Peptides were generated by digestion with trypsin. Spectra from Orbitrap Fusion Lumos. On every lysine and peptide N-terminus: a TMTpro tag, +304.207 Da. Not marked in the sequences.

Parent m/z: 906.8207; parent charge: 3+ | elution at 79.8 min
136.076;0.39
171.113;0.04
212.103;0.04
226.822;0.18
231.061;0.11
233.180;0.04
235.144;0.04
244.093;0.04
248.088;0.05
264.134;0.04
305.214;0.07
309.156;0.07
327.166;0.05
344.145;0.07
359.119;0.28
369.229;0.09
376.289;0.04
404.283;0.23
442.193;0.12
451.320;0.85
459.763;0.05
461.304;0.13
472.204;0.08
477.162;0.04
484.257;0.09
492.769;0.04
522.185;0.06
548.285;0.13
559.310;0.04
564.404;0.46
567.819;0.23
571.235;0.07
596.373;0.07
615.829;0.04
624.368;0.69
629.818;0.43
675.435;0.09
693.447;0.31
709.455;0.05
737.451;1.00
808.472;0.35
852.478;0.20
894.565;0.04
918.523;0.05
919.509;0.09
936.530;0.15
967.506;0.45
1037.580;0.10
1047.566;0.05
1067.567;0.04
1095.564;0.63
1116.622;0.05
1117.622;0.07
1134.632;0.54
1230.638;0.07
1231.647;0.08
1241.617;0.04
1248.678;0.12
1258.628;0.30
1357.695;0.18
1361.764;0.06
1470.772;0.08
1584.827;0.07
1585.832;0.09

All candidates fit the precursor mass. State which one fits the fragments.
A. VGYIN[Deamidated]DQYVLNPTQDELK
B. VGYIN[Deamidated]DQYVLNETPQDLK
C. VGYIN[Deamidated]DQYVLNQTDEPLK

A fits best.

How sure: 0.99
What each peak is:
737.45  b4
451.32  y1
624.37  b3
1095.56  b7
1134.63  y7
564.40  y2
967.51  b6
136.08  immonium Y
808.47  y4
693.45  y3
1258.63  b8
359.12  N[Deamidated]DQ internal
567.82  y7(2+)
404.28  b1
852.48  b5
1357.70  b9
936.53  y5
461.30  b2
1248.68  y8
442.19  PTQD internal
231.06  N[Deamidated]D internal
1037.58  y6
919.51  y5-NH3
675.44  y3-H2O
1585.83  b11 13C
1231.65  y8-NH3
472.20  IN[Deamidated]DQ internal
1470.77  b10
1230.64  a8
305.21  intact tag
1584.83  b11
344.15  IN[Deamidated]D internal
309.16  PTQ-H2O internal
571.24  PTQDE internal
596.37  a3
522.19  N[Deamidated]DQY internal
1361.76  y9
709.46  a4
459.76  y5-H2O(2+)
327.17  PTQ internal
1116.62  y7-H2O
918.52  y5-H2O
559.31  y7-NH3(2+)
1067.57  a7
212.10  NP internal
244.09  DQ internal
376.29  a1